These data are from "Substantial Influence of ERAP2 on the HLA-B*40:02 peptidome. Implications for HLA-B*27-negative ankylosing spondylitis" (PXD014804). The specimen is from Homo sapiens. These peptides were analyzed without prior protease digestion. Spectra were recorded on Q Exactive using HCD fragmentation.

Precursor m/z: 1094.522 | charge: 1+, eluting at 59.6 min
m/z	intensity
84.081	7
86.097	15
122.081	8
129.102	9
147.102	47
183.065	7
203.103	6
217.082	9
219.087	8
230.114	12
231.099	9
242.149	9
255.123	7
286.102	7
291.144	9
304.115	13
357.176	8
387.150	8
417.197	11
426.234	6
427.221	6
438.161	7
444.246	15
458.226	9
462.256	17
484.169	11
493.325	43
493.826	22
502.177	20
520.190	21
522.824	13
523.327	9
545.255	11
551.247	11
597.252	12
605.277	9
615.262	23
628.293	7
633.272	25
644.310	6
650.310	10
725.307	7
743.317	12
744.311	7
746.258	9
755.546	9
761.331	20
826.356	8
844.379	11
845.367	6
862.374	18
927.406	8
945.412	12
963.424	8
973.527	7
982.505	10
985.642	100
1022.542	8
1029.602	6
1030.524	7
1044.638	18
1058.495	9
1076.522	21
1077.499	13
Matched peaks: 462.256 y4; 217.082 b2 +SE; 304.115 b3 +S; 520.190 b5 +TD; 633.272 b6 +L; 761.331 b7 +Q; 862.374 b8 +T; 963.424 b9 +T; 444.246 y4-H2O; 502.177 b5-H2O; 615.262 b6-H2O; 743.317 b7-H2O; 744.311 b7-NH3; 945.412 b9-H2O; 605.277 a6; 1077.499 p-NH3; 357.176 DLQ internal; 417.197 STDL internal; 458.226 TDLQ internal; 86.097 immonium L/I
Best match: SESTDLQTTL
Est. probability: 0.99
Formula: C44H75N11O21
Monoisotopic mass: 1093.5139 Da
Explained intensity: 33%
Bonds covered: 7 of 9
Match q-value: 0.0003
Source protein: Serine/threonine-protein kinase ATR (ATR, Q13535)
Residues: 1276-1285
Protein's organism: Homo sapiens
Residues whose order the peaks leave open: S1-E2, T4-D5